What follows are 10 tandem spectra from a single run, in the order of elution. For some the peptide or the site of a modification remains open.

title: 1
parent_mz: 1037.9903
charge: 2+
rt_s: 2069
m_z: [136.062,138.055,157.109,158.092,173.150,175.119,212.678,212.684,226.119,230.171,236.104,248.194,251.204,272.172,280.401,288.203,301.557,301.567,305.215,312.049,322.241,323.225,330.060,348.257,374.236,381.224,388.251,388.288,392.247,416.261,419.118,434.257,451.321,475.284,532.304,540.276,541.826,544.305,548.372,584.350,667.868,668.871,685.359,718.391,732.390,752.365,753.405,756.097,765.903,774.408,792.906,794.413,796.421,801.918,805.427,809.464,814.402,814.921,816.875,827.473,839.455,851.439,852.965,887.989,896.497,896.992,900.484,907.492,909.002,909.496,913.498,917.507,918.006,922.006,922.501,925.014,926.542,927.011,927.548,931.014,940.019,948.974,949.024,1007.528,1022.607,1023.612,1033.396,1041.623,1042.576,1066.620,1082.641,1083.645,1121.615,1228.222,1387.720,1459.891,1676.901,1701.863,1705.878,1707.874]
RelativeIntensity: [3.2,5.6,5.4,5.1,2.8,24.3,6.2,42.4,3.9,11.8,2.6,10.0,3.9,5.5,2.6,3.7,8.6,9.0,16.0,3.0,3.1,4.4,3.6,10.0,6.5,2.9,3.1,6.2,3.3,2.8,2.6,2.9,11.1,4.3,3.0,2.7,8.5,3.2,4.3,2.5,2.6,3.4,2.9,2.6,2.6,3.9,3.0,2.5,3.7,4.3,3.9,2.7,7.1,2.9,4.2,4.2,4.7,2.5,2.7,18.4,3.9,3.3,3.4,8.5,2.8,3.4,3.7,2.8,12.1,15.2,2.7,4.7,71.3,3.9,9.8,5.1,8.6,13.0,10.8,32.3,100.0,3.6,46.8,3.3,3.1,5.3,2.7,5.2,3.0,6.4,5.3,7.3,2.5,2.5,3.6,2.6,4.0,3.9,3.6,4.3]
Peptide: [TMTpro]-ST[Phospho]S[Phospho]HDRVPQSVQIR with an M+1 precursor [weak]; [TMTpro]-S[Phospho]TS[Phospho]HDRVPQSVQIR with an M+1 precursor [very weak]
These differ only in where the modification sits.
Interpreted peaks under the best match:
175.119 y1
288.203 y2
416.261 y3
827.473 y7
926.542 y8
1082.641 y9
541.826 y9++
667.868 y11++
392.247 b1
157.109 y1-H2O
158.092 y1-NH3
584.350 y5-H2O
809.464 y7-H2O
475.284 b2-H3PO4
305.215 cleaved tag
927.548 y8 13C
1083.645 y9 13C

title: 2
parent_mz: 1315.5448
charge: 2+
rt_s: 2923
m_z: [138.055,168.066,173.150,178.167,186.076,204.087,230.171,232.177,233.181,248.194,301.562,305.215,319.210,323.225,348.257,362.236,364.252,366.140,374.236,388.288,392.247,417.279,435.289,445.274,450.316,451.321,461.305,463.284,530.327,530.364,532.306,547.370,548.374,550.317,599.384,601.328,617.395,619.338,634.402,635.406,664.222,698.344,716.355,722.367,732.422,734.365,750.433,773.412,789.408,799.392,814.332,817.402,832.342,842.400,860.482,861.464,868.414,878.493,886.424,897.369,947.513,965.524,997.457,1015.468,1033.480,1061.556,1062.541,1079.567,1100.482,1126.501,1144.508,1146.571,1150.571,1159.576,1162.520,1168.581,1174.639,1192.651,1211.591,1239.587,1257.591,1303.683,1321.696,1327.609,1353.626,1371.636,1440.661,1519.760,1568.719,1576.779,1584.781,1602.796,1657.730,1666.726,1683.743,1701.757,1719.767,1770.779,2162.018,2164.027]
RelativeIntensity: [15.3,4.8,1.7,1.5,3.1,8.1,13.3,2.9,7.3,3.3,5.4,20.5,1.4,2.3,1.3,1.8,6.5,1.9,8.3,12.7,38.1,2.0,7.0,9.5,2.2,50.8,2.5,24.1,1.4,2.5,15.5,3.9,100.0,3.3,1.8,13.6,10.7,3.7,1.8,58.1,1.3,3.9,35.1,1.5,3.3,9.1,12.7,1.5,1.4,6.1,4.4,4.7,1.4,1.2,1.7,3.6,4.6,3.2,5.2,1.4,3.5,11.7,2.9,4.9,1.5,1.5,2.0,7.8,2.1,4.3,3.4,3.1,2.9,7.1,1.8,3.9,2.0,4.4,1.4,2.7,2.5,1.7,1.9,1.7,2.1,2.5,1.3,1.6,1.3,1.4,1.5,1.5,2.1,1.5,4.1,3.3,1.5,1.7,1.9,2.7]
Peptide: [TMTpro]-SASS[Phospho]DT[Phospho]S[Phospho]EELNSQDSPK[TMTpro] [moderate]; [TMTpro]-SAS[Phospho]SDT[Phospho]S[Phospho]EELNSQDSPK[TMTpro] [very weak]
These differ only in where the modification sits.
Interpreted peaks under the best match:
451.321 y1
548.374 y2
635.406 y3
750.433 y4
878.493 y5
965.524 y6
1079.567 y7
1192.651 y8
1321.696 y9
392.247 b1
463.284 b2
550.317 b3
832.342 b5
530.364 y2-H2O
617.395 y3-H2O
732.422 y4-H2O
860.482 y5-H2O
861.464 y5-NH3
947.513 y6-H2O
1061.556 y7-H2O
1062.541 y7-NH3
1174.639 y8-H2O
1303.683 y9-H2O
1519.760 y11-H3PO4
445.274 b2-H2O
532.306 b3-H2O
619.338 b4-H3PO4
734.365 b5-H3PO4
814.332 b5-H2O
364.252 a1
435.289 a2
305.215 cleaved tag

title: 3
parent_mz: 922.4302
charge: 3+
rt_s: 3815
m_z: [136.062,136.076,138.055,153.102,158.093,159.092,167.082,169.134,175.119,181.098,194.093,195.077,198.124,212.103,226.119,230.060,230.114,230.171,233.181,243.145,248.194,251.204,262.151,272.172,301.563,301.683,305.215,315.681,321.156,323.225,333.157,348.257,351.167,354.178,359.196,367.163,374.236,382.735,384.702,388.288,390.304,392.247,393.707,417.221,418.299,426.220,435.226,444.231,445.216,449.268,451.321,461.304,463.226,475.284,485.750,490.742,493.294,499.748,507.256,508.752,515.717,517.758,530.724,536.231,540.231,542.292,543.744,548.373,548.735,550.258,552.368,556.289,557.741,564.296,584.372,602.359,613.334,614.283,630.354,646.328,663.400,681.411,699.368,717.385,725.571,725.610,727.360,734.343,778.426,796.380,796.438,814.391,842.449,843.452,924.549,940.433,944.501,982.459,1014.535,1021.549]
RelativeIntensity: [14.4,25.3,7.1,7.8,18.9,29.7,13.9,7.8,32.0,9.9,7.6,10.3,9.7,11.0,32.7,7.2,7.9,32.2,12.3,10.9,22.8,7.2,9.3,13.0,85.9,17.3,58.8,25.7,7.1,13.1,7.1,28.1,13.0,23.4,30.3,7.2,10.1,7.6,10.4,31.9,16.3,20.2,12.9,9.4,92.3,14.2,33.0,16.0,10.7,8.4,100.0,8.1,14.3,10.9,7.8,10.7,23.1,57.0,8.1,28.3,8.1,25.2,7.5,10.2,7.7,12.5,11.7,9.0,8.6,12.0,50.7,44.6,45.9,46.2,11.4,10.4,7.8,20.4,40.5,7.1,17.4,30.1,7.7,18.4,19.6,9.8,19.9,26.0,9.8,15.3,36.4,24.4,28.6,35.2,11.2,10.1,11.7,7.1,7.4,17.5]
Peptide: [TMTpro]-STHSS[Phospho]TELLASM[Oxidation]GS[Phospho]VDETK[TMTpro] with an M+1 precursor [moderate]; [TMTpro]-STHSS[Phospho]TELLAS[Phospho]M[Oxidation]GSVDETK[TMTpro] with an M+1 precursor [very weak]; [TMTpro]-STHSST[Phospho]ELLASM[Oxidation]GS[Phospho]VDETK[TMTpro] with an M+1 precursor [very weak]
These differ only in where the modification sits.
Interpreted peaks under the best match:
451.321 y1
552.368 y2
681.411 y3
796.438 y4
392.247 b1
493.294 b2
630.354 b3
315.681 b3++
717.385 b4
359.196 b4++
557.741 b7++
614.283 b8++
663.400 y3-H2O
778.426 y4-H2O
1021.549 y7-H3PO4
475.284 b2-H2O
393.707 b5-H3PO4++
444.231 b6-H3PO4++
508.752 b7-H3PO4++
548.735 b7-H2O++
602.359 a3
305.215 cleaved tag

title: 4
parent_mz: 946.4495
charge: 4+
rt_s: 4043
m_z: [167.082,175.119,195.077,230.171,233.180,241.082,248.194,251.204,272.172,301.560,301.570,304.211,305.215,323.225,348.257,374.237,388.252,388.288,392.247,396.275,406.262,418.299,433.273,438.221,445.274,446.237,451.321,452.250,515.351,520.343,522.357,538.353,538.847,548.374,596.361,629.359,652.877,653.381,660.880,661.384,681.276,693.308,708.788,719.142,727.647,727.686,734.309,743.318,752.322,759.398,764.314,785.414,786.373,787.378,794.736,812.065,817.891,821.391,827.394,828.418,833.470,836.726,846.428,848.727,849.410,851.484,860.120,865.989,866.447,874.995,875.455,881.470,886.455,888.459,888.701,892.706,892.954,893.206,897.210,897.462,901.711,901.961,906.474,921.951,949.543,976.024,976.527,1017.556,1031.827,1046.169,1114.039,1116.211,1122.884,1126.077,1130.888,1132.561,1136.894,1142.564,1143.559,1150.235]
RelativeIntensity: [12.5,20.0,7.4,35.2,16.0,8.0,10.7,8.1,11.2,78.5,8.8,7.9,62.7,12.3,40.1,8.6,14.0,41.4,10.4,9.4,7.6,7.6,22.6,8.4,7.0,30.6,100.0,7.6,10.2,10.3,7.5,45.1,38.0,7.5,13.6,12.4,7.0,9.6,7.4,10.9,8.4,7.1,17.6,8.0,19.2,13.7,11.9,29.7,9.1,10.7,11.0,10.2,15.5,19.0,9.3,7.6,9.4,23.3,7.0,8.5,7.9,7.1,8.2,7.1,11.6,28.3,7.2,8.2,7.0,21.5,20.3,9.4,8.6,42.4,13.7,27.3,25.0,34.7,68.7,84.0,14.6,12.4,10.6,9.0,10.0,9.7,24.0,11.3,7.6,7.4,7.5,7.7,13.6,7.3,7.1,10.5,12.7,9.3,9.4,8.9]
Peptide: [TMTpro]-QGS[Phospho]AESY[Phospho]TSRPSDSDVSLEEDREALRK[TMTpro] with an M+2 precursor [very weak]; [TMTpro]-QGS[Phospho]AESYTS[Phospho]RPSDSDVSLEEDREALRK[TMTpro] with an M+2 precursor [very weak]; [TMTpro]-QGS[Phospho]AESYTSRPS[Phospho]DSDVSLEEDREALRK[TMTpro] with an M+2 precursor [very weak]; [TMTpro]-QGS[Phospho]AESYT[Phospho]SRPSDSDVSLEEDREALRK[TMTpro] with an M+2 precursor [very weak]
These differ only in where the modification sits.
Interpreted peaks under the best match:
451.321 y1
304.211 y2++
396.275 y4++
538.847 y6++
596.361 y7++
660.880 y8++
874.995 y12++
976.024 y14++
433.273 b1
865.989 y12-H2O++
759.398 b5-H3PO4
846.428 b6-H3PO4
305.215 cleaved tag
661.384 y8++ 13C
976.527 y14++ 13C

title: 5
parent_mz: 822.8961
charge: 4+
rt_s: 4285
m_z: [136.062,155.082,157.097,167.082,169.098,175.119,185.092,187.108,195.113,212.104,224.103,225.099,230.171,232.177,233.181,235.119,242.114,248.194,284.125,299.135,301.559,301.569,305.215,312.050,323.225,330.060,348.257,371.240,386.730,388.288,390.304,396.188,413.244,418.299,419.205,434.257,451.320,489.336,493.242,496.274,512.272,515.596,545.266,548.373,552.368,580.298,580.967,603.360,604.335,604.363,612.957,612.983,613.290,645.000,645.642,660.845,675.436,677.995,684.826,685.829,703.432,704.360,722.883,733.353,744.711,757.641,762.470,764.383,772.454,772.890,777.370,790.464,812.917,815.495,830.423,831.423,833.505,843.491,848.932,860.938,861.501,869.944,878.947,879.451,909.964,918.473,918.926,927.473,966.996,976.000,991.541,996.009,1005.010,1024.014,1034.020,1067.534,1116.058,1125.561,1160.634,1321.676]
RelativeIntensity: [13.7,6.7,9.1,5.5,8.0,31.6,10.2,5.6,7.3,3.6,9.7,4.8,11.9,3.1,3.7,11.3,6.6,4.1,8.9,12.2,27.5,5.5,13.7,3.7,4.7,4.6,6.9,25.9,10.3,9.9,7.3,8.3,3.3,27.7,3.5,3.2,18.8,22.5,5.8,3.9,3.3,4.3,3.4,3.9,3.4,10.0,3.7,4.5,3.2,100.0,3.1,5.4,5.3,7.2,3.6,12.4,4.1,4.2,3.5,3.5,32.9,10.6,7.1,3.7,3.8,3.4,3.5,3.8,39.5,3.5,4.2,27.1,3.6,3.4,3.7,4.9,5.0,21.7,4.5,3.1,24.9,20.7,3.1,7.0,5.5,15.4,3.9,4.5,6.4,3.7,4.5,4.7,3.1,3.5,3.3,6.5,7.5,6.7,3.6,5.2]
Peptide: [TMTpro]-LADVSAPS[Phospho]GGPPPPHSPYSGPPSRGS[Phospho]PVR with an M+1 precursor [moderate]; [TMTpro]-LADVSAPS[Phospho]GGPPPPHSPYSGPPS[Phospho]RGSPVR with an M+1 precursor [very weak]
These differ only in where the modification sits.
Interpreted peaks under the best match:
175.119 y1
371.240 y3
545.266 y10++
418.299 b1
489.336 b2
604.363 b3
703.432 b4
790.464 b5
861.501 b6
1125.561 b8
733.353 y6-H2O
991.541 y10-H3PO4
496.274 y10-H3PO4++
830.423 y16-H3PO4++
878.947 y17-H3PO4++
918.926 y17-H2O++
927.473 y18-H3PO4++
976.000 y19-H3PO4++
772.454 b5-H2O
843.491 b6-H2O
390.304 a1
675.436 a4
762.470 a5
833.505 a6
155.082 int GP
157.097 int SP-CO
167.082 int SP-H2O
169.098 int AP
185.092 int SP
187.108 int VS
195.113 int PP
212.104 int GGP
224.103 int SGP-H2O
225.099 int HS
235.119 int PH
242.114 int SGP
419.205 int PPHS
305.215 cleaved tag
879.451 y17-H3PO4++ 13C

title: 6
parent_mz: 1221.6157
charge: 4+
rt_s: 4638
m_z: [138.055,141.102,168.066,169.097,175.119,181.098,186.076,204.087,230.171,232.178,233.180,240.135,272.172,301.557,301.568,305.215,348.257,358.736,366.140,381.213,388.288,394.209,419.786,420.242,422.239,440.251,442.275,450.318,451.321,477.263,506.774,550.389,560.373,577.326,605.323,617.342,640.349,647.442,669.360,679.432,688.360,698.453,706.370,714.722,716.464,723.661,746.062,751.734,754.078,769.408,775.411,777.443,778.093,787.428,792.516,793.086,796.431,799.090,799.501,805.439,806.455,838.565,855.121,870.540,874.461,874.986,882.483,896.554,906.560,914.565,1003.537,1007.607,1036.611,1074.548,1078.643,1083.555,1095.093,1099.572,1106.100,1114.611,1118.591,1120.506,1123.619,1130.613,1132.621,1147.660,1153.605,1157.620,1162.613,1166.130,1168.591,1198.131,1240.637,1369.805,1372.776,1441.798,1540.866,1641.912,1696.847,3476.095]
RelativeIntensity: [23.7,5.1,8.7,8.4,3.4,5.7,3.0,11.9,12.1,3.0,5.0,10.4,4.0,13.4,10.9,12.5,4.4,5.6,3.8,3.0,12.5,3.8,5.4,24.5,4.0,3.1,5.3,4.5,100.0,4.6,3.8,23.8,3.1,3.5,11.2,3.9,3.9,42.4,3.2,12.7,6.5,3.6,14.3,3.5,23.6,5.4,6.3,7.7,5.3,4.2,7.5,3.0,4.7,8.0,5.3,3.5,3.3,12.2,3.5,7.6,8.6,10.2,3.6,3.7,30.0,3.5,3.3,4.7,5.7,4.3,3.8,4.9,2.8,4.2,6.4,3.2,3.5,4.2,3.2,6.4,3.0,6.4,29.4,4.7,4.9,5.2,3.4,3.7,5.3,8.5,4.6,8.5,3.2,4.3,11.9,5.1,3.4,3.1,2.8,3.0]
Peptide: [TMTpro]-TK[TMTpro]PM[Oxidation]ASVSNAHTSSTQAAPAAVTAPTLSSNQGT[Phospho]PTS[Phospho]PVK[TMTpro] with an M+1 precursor [weak]; [TMTpro]-TK[TMTpro]PM[Oxidation]ASVSNAHTSSTQAAPAAVTAPTLS[Phospho]SNQGTPTS[Phospho]PVK[TMTpro] with an M+1 precursor [very weak]; [TMTpro]-TK[TMTpro]PM[Oxidation]ASVSNAHTSSTQAAPAAVTAPTLSS[Phospho]NQGTPTS[Phospho]PVK[TMTpro] with an M+1 precursor [very weak]; [TMTpro]-TK[TMTpro]PM[Oxidation]ASVSNAHTSSTQAAPAAVT[Phospho]APTLSSNQGTPTS[Phospho]PVK[TMTpro] with an M+1 precursor [very weak]
These differ only in where the modification sits.
Interpreted peaks under the best match:
451.321 y1
550.389 y2
647.442 y3
506.774 y6++
838.565 b2
419.786 b2++
1540.866 b9
806.455 b10++
874.986 b11++
617.342 b12+++
751.734 b16+++
1162.613 b17++
775.411 b17+++
1198.131 b18++
799.090 b18+++
855.121 b20+++
716.464 y4-H3PO4
796.431 y4-H2O
358.736 y4-H3PO4++
914.565 y6-H3PO4
1003.537 b14-H2O++
1118.591 b16-NH3++
1153.605 b17-H2O++
240.135 int AAP
440.251 int PAAVT
305.215 cleaved tag

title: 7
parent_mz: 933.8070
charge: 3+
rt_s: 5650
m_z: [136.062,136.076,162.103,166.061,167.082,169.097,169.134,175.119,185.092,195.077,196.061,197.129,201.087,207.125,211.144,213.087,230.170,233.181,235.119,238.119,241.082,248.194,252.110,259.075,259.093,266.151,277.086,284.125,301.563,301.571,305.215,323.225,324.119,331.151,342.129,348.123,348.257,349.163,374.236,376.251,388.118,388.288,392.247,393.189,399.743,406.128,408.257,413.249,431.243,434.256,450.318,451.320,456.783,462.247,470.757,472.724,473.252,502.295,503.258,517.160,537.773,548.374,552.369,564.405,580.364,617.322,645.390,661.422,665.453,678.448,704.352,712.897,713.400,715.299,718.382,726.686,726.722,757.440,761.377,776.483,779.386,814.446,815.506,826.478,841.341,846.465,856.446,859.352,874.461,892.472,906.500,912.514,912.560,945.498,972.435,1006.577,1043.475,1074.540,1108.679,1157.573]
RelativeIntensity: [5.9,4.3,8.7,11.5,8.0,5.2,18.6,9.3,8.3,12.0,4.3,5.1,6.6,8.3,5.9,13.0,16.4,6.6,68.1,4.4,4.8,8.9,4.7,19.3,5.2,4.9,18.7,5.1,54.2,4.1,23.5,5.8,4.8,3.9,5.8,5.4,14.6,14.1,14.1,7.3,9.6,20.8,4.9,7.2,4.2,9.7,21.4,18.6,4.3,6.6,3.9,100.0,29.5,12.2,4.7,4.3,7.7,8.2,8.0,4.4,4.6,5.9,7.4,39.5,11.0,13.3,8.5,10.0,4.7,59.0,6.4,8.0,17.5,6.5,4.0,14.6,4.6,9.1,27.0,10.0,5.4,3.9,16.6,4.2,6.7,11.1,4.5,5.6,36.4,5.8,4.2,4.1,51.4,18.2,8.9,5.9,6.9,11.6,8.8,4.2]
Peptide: [TMTpro]-S[Phospho]QDSGIAEM[Oxidation]EELPVPHNIK[TMTpro] with an M+1 precursor [very strong]
Interpreted peaks:
451.320 y1
564.405 y2
678.448 y3
815.506 y4
408.257 y4++
912.560 y5
456.783 y5++
1108.679 y7
715.299 b3
859.352 b5
972.435 b6
1043.475 b7
661.422 y3-NH3
399.743 y4-NH3++
502.295 b2-H3PO4
617.322 b3-H3PO4
704.352 b4-H3PO4
761.377 b5-H3PO4
841.341 b5-H2O
874.461 b6-H3PO4
945.498 b7-H3PO4
1074.540 b8-H3PO4
348.123 int AEM[Oxidation]
349.163 int PHN
388.118 int EM[Oxidation]E-H2O
406.128 int EM[Oxidation]E
431.243 int PVPH
462.247 int PHNI
305.215 cleaved tag

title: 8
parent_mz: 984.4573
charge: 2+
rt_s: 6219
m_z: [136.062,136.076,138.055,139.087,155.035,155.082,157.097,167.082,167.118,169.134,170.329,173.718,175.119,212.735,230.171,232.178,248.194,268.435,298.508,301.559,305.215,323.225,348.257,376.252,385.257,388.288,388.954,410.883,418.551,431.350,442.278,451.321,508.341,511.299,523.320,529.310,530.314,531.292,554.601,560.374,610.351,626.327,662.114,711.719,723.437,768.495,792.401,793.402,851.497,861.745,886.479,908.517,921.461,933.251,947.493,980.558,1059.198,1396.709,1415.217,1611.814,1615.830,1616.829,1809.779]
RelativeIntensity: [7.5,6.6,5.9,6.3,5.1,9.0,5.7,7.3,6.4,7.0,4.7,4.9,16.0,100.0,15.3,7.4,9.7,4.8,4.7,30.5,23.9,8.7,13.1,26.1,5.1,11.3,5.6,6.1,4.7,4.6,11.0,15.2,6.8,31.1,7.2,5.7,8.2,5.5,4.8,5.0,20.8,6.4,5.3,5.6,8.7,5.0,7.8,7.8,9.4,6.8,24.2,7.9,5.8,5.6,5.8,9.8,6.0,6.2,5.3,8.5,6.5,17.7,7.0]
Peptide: [TMTpro]-AFSIQGAPS[Phospho]DS[Phospho]GPLR with an M+1 precursor [very strong]
Interpreted peaks:
175.119 y1
385.257 y3
442.278 y4
376.252 b1
523.320 b2
610.351 b3
723.437 b4
851.497 b5
908.517 b6
511.299 y5-H3PO4
626.327 y6-H3PO4
348.257 a1
305.215 cleaved tag

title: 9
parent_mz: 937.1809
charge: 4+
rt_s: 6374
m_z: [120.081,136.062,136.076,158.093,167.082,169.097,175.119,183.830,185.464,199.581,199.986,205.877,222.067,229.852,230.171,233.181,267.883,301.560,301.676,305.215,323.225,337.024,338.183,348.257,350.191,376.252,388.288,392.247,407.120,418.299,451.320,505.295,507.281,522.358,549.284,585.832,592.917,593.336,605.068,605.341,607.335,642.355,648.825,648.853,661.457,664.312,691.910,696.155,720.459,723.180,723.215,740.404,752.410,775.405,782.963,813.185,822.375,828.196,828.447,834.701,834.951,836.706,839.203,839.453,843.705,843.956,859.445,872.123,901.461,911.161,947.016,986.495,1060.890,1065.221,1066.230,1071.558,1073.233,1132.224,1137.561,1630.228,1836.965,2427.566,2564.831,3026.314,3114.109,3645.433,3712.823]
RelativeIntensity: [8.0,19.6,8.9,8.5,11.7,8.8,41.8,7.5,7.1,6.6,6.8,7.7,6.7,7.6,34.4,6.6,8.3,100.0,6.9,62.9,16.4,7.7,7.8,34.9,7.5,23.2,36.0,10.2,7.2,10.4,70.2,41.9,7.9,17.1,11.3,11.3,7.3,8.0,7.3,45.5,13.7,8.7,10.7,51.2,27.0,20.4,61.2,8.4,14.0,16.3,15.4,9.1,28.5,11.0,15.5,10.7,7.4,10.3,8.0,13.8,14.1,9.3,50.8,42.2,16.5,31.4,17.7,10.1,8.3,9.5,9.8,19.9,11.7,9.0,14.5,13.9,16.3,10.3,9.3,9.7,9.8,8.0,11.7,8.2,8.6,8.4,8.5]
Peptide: [TMTpro]-AEHGSGLTRT[Phospho]PS[Phospho]S[Phospho]EEIS[Phospho]PTK[TMTpro]FPGLYR [strong]
Interpreted peaks:
175.119 y1
338.183 y2
605.341 y5
752.410 y6
691.910 y9++
775.405 y10++
376.252 b1
505.295 b2
642.355 b3
350.191 b4++
607.335 b9++
158.093 y1-NH3
782.963 y11-H3PO4++
648.853 b10-H3PO4++
348.257 a1
120.081 imm F
136.076 imm Y
305.215 cleaved tag

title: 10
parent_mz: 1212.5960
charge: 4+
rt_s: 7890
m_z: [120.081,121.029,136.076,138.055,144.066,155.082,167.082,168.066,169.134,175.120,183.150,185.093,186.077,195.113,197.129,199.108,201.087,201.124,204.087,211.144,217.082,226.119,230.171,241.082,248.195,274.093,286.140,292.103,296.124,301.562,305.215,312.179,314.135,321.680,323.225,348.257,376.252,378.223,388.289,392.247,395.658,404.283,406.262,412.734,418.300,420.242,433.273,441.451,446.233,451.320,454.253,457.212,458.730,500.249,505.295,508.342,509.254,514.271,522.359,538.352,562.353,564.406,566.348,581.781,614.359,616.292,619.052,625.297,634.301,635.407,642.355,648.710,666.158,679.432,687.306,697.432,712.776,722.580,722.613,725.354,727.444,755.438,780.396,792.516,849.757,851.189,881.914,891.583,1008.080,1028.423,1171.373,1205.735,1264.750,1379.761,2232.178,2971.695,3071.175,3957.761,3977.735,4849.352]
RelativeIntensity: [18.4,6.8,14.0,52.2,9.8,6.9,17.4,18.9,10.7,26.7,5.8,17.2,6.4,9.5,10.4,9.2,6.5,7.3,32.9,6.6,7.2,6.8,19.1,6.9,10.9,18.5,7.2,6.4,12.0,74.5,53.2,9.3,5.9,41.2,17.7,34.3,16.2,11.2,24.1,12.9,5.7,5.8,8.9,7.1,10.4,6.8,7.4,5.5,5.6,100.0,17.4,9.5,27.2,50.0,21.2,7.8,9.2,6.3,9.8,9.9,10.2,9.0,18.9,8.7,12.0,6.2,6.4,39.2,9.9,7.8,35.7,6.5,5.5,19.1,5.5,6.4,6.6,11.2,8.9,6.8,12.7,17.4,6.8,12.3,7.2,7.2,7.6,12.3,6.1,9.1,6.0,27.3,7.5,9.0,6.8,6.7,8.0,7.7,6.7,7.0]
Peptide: [TMTpro]-AEHIC[Carbamidomethyl]TY[Phospho]SLS[Phospho]PSELPVASVEK[TMTpro]DSPESPFEVIIDK[TMTpro] with an M+1 precursor [very weak]; [TMTpro]-AEHIC[Carbamidomethyl]TYSLS[Phospho]PSELPVASVEK[TMTpro]DS[Phospho]PESPFEVIIDK[TMTpro] with an M+1 precursor [very weak]; [TMTpro]-AEHIC[Carbamidomethyl]TYSLS[Phospho]PSELPVASVEK[TMTpro]DSPES[Phospho]PFEVIIDK[TMTpro] with an M+1 precursor [very weak]; [TMTpro]-AEHIC[Carbamidomethyl]T[Phospho]YSLS[Phospho]PSELPVASVEK[TMTpro]DSPESPFEVIIDK[TMTpro] with an M+1 precursor [very weak]
These differ only in where the modification sits.
Interpreted peaks under the best match:
451.320 y1
566.348 y2
679.432 y3
792.516 y4
891.583 y5
1264.750 y8
376.252 b1
505.295 b2
642.355 b3
321.680 b3++
755.438 b4
378.223 b4++
348.257 a1
614.359 a3
727.444 a4
296.124 int PSE-H2O
314.135 int PSE
120.081 imm F
136.076 imm Y
305.215 cleaved tag

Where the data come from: The biological source of the sample is Mus musculus. Brains lysed, digested, labeled with 16 TMT tags and pooled; basic pH RP fractionation, 95% phosphopeptide enrichment and 5% whole proteome; nano-LC 2.5 h (proteome) or 4 h (phospho) gradient on Q Exactive HF. Sample details: material: brain. Proteins were proteolysed with trypsin. MS instrument: Q Exactive HF | fragmentation: HCD.